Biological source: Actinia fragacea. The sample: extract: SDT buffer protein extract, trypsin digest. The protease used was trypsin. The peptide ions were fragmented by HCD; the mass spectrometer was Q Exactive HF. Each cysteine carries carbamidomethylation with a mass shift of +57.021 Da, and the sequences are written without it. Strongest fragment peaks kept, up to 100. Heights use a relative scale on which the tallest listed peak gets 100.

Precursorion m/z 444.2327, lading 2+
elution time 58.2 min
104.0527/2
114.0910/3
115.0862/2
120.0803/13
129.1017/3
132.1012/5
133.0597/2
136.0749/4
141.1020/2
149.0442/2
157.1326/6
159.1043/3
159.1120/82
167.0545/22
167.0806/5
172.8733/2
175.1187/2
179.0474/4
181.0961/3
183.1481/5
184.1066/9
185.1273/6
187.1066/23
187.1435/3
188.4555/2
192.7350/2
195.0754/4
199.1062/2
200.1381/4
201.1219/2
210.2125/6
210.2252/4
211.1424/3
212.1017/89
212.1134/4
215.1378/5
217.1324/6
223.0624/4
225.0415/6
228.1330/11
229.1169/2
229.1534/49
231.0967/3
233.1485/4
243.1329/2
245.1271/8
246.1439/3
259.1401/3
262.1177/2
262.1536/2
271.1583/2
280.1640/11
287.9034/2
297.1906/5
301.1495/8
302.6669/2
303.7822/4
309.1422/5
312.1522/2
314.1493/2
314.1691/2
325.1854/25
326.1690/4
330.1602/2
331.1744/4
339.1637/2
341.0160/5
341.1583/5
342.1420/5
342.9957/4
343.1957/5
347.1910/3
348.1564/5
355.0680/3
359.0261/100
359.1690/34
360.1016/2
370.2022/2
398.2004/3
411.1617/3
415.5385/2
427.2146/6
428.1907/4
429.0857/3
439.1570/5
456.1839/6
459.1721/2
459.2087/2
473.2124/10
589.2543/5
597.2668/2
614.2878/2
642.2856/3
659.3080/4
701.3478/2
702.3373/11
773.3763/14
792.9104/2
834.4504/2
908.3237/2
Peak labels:
  132.1012 y1
  229.1534 y2
  343.1957 y3
  187.1066 b2
  301.1495 b3
  398.2004 b4
  659.3080 b6
  114.0910 y1-H2O
  211.1424 y2-H2O
  325.1854 y3-H2O
  326.1690 y3-NH3
  642.2856 b6-NH3
  159.1120 a2
  359.1690 internal NPF
  473.2124 internal NPFN
  120.0803 imm(F)
Likeliest peptide: SVNPFNPI
Chance of being right: 99%
Alternatives: -
Calculated monoisotopic mass: 886.4549 Da
Precursor mass error: -4.5 ppm
Explained intensity: 35%
Cleavages seen: 6 of 7
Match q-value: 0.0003
Protein: Gelsolin-like protein 1 (LOC116300251, A0A6P8IEX9)
Measured neutral mass: 886.451 Da